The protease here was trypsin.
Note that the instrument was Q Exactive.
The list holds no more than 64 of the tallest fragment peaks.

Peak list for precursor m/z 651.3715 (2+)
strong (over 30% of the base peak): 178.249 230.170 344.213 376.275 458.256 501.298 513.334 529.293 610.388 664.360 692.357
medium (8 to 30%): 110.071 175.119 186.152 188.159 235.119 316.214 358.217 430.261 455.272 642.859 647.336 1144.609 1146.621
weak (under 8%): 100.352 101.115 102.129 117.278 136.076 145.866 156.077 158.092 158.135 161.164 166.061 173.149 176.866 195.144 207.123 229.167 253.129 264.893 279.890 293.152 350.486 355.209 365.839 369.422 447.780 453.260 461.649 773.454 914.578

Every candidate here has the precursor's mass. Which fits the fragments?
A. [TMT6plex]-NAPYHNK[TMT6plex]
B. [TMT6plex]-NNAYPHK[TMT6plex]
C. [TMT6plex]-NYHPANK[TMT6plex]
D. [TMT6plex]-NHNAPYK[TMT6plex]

The answer is B, [TMT6plex]-NNAYPHK[TMT6plex].

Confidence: high, 99%
Fragment annotation: H immonium at 110.071, Y immonium at 136.076, internal PH-CO at 207.123, cleaved tag at 230.170, internal PH at 235.119, a1 at 316.214, b1 at 344.213, y1 at 376.275, a2 at 430.261, b2 at 458.256, a3 at 501.298, y2 at 513.334, b3 at 529.293, y3 at 610.388, prec-NH3²⁺ at 642.859, a4 at 664.360, b4 at 692.357, y4 at 773.454